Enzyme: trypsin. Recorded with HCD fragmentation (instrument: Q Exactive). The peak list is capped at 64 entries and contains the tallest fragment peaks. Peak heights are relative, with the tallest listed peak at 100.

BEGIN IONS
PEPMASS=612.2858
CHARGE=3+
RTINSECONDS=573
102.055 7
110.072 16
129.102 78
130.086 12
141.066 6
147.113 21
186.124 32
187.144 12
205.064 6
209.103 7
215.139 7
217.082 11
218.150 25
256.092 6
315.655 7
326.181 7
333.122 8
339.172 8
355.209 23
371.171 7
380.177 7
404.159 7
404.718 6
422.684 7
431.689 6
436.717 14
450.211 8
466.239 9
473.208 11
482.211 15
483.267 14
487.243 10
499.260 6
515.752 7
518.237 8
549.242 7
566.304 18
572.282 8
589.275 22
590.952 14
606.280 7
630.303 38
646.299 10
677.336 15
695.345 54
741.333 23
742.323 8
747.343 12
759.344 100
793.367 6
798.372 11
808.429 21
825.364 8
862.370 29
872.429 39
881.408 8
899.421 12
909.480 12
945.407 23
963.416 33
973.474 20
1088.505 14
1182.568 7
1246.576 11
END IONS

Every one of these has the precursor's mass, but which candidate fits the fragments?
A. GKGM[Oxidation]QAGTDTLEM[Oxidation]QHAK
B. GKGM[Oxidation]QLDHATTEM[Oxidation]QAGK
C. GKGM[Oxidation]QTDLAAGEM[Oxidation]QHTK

Candidate A.

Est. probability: 0.99
Fragment ions: 147.113 is y1; 218.150 is y2; 355.209 is y3; 483.267 is y4; 630.303 is y5; 315.655 is y5++; 759.344 is y6; 380.177 is y6++; 872.429 is y7; 436.717 is y7++; 973.474 is y8; 487.243 is y8++; 1088.505 is y9; 1246.576 is y11; 825.364 is y15++; 186.124 is b2; 518.237 is b5; 589.275 is b6; 646.299 is b7; 747.343 is b8; 862.370 is b9; 431.689 is b9++; 963.416 is b10; 482.211 is b10++; 129.102 is y1-H2O; 130.086 is y1-NH3; 466.239 is y4-NH3; 566.304 is y5-CH4SO; 695.345 is y6-CH4SO; 741.333 is y6-H2O; 742.323 is y6-NH3; 371.171 is y6-H2O++; 808.429 is y7-CH4SO; 404.718 is y7-CH4SO++; 909.480 is y8-CH4SO; 1182.568 is y11-CH4SO; 793.367 is y15-CH4SO++; 326.181 is b4-CH4SO; 798.372 is b9-CH4SO; 422.684 is b9-H2O++; 899.421 is b10-CH4SO; 945.407 is b10-H2O; 473.208 is b10-H2O++; 590.952 is prec-CH4SO+++; 606.280 is prec-H2O+++; 187.144 is int. TL-CO; 205.064 is int. GM[Oxidation]; 209.103 is int. HA; 215.139 is int. TL; 217.082 is int. TD; 333.122 is int. GM[Oxidation]Q; 404.159 is int. GM[Oxidation]QA; 102.055 is imm(E); 110.072 is imm(H)